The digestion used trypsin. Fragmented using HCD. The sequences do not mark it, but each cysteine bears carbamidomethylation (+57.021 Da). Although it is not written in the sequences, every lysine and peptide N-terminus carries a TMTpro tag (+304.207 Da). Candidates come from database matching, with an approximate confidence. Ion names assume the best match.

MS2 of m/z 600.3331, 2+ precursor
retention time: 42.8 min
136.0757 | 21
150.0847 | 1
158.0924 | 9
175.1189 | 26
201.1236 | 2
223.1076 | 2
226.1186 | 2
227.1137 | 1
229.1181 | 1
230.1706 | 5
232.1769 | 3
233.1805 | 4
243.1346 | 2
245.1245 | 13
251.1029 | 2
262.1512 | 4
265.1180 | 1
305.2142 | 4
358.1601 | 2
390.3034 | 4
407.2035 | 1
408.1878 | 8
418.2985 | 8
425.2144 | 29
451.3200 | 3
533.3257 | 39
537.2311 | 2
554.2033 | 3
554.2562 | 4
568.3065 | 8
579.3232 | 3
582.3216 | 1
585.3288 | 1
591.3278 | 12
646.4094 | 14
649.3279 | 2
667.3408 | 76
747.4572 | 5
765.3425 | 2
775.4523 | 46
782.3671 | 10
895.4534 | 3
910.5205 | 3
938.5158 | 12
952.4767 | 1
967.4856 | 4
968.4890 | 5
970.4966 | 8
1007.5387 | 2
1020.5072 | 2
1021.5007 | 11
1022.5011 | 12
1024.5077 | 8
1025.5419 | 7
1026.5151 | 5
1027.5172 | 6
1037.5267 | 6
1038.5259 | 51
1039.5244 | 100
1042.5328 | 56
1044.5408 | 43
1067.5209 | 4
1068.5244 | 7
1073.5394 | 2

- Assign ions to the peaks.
  175.1189 y1+ | 262.1512 y2+ | 425.2144 y3+ | 554.2562 y4+ | 667.3408 y5+ | 782.3671 y6+ | 418.2985 b1+ | 533.3257 b2+ | 646.4094 b3+ | 775.4523 b4+ | 938.5158 b5+ | 1025.5419 b6+ | 158.0924 y1-NH3+ | 245.1245 y2-NH3+ | 407.2035 y3-H2O+ | 408.1878 y3-NH3+ | 537.2311 y4-NH3+ | 649.3279 y5-H2O+ | 765.3425 y6-NH3+ | 1007.5387 b6-H2O+ | 390.3034 a1+ | 747.4572 a4+ | 910.5205 a5+ | 591.3278 precursor-H2O++ | 201.1236 int DL-CO | 223.1076 int YS-CO | 229.1181 int DL | 243.1346 int LE | 251.1029 int YS | 358.1601 int DLE | 136.0757 immonium Y | 305.2142 intact tag

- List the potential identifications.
  LDLEYSR (99%)